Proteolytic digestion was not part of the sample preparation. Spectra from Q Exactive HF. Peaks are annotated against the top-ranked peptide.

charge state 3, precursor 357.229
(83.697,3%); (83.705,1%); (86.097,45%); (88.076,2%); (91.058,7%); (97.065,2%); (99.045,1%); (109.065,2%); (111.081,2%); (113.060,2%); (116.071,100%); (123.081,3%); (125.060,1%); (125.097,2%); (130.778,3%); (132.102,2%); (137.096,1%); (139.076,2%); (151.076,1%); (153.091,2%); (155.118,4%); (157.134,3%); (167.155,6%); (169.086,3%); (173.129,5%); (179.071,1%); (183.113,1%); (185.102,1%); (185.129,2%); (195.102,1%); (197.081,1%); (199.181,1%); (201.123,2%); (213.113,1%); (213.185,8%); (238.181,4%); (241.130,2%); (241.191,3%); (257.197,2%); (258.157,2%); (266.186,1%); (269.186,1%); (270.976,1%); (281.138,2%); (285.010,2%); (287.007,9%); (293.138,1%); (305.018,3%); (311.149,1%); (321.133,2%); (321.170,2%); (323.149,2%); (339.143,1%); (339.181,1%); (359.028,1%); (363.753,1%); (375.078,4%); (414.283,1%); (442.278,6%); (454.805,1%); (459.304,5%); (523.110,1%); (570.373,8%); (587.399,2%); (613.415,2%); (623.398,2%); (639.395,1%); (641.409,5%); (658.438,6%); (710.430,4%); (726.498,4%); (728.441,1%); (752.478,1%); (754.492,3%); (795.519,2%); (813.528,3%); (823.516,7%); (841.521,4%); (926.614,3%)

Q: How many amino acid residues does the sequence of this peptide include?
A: Residues: 10.

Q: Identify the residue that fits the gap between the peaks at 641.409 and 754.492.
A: The gap equals 113.083 and corresponds to leucine or isoleucine (L/I), which has a residue mass of 113.084.

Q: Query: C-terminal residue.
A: Residue: proline (P).

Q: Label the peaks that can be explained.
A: 116.071 = y1; 258.157 = b2; 442.278 = b4; 570.373 = b5; 641.409 = b6; 754.492 = b7; 841.521 = b8; 241.130 = b2-NH3; 623.398 = b6-H2O; 823.516 = b8-H2O; 414.283 = a4; 613.415 = a6; 726.498 = a7; 813.528 = a8; 157.134 = int. LA-CO; 173.129 = int. LS-CO; 183.113 = int. LS-H2O; 185.129 = int. LA; 201.123 = int. LS; 86.097 = L/I immonium

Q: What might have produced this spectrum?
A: TRLAKALSLP, 0.99

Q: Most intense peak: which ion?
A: m/z 116.071: y1, the last residue (P), charge 1+.